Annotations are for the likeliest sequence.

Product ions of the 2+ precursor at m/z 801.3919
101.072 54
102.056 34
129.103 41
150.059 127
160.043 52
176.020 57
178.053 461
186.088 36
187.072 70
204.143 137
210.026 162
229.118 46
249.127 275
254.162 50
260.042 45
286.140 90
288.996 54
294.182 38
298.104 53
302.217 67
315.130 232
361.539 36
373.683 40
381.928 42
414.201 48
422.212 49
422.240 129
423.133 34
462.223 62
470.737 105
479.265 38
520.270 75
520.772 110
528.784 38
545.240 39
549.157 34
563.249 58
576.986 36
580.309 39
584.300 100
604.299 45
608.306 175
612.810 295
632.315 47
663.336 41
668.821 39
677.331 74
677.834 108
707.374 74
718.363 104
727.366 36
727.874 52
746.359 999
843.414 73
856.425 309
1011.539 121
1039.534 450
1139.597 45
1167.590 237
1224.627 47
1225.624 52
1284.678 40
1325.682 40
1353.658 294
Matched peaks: 150.059 = y1 +M, 249.127 = y2 +V, 563.249 = y5 +QGE, 856.425 = y8 +PPV, 254.162 = b2 +RP, 632.315 = b5 +QYS, 746.359 = b6 +N, 843.414 = b7 +P, 422.212 = b7^2, 470.737 = b8^2 +P, 1039.534 = b9 +V, 520.270 = b9^2, 1167.590 = b10 +Q, 584.300 = b10^2, 612.810 = b11^2 +G, 1353.658 = b12 +E, 677.331 = b12^2, 545.240 = y5-H2O, 462.223 = b8-NH3^2, 604.299 = b11-NH3^2, 668.821 = b12-NH3^2, 718.363 = a6, 1011.539 = a9, 1139.597 = a10, 186.088 = internal QG, 187.072 = internal GE, 229.118 = internal EV, 286.140 = internal GEV, 294.182 = internal PPV, 315.130 = internal QGE, 414.201 = internal VQGE, 422.240 = internal PPVQ, 479.265 = internal PPVQG, 608.306 = internal PPVQGE, 101.072 = Imm-Q, 102.056 = Imm-E, 677.834 = b12^2 M+1
Candidate peptides:
1. RPQYSNPPVQGEVM 99%
Modifications: none; Calculated monoisotopic mass: 1600.7668 Da; Mass error: +1.5 ppm; Bonds covered: 10 of 13; Species: Homo sapiens; Observed mass: 1600.769 Da; Order taken from the database: R1-P2, Q3-S5

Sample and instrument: Organism: Homo sapiens. Conditions of this sample: strain: NB4; material: cells; extract: neutravidin pulldown of biotinylated proteins; method: BioID, label-free DDA, Q Exactive HF-X. enzyme=trypsin. Acquired with HCD fragmentation.